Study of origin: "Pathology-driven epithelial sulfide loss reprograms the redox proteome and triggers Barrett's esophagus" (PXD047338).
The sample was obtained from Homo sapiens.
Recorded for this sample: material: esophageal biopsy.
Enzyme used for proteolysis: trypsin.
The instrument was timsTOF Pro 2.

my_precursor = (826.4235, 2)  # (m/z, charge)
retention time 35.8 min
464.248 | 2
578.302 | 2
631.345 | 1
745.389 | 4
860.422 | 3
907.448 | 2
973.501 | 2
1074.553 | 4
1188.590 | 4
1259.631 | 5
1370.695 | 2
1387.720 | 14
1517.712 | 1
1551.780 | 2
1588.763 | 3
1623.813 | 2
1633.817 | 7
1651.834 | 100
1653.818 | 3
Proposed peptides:
#1 TYKANTLDNQLTNR 99%
Modified residues: none
Calculated monoisotopic mass: 1650.8325 Da
Precursor error: -0.1 ppm
Matched intensity: 88%
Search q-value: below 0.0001
Precursor neutral mass: 1650.832 Da
Interpreted peaks: 464.248 is b4+, 631.345 is y5+, 745.389 is y6+, 860.422 is y7+, 907.448 is b8+, 973.501 is y8+, 1074.553 is y9+, 1188.590 is y10+, 1259.631 is y11+, 1370.695 is y12-NH3+, 1387.720 is y12+, 1651.834 is prec+